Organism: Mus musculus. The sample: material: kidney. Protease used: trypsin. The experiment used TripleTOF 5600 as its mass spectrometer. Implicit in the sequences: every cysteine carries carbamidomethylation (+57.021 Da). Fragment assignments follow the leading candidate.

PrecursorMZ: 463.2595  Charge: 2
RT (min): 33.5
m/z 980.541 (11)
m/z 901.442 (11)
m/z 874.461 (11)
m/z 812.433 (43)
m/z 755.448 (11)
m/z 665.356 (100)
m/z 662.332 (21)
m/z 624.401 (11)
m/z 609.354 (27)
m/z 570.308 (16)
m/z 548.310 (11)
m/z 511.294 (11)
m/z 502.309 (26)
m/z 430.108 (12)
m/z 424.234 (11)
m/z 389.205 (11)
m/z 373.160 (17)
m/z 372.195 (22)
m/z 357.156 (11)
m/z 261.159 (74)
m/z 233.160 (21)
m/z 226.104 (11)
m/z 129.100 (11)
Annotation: {"y6": 812.433, "b2": 261.159, "b5": 665.356, "y3-17": 372.195}
First choice: IFYLQNK, 90%
Formula: C45H68N10O11; Theoretical neutral mass: 924.5069 Da; Mass error: -2.7 ppm; Matched intensity: 47%; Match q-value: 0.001; Protein: Urea transporter 1 (Slc14a1, Q8VHL0); Location: 370-376; Precursor neutral mass: 924.504 Da; Residues whose order the peaks leave open: Y3-Q5, N6-K7